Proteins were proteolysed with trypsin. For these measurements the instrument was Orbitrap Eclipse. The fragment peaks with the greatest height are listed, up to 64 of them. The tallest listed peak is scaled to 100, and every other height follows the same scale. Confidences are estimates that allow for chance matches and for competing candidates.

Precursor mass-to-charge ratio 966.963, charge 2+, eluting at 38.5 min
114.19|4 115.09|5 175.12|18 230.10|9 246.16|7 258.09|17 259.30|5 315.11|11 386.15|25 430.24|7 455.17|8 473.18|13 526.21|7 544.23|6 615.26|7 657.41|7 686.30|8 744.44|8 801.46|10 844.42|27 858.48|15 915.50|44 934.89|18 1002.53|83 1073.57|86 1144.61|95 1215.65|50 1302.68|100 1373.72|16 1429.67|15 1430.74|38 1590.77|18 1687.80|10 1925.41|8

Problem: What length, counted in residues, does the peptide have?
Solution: The peptide is 23 residues long.

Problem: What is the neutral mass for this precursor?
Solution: That works out to 1931.911 Da: (m/z − 1.00728) × 2.

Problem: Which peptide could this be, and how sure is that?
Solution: ASSPC[Carbamidomethyl]GASAAASGGGSAGALVAR 0.99

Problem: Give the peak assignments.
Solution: 175.12 is y1, 230.10 is internal PC[Carbamidomethyl]-CO, 246.16 is y2, 258.09 is internal PC[Carbamidomethyl], 315.11 is internal PC[Carbamidomethyl]G, 386.15 is internal PC[Carbamidomethyl]GA, 473.18 is internal PC[Carbamidomethyl]GAS, 657.41 is y7, 744.44 is y8, 801.46 is y9, 844.42 is y20++, 858.48 is y10, 915.50 is y11, 1002.53 is y12, 1073.57 is y13, 1144.61 is y14, 1215.65 is y15, 1302.68 is y16, 1373.72 is y17, 1430.74 is y18, 1590.77 is y19

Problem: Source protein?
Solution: Uncharacterized protein (TGME49_216580, A0A125YUQ2), residues 1108 to 1130.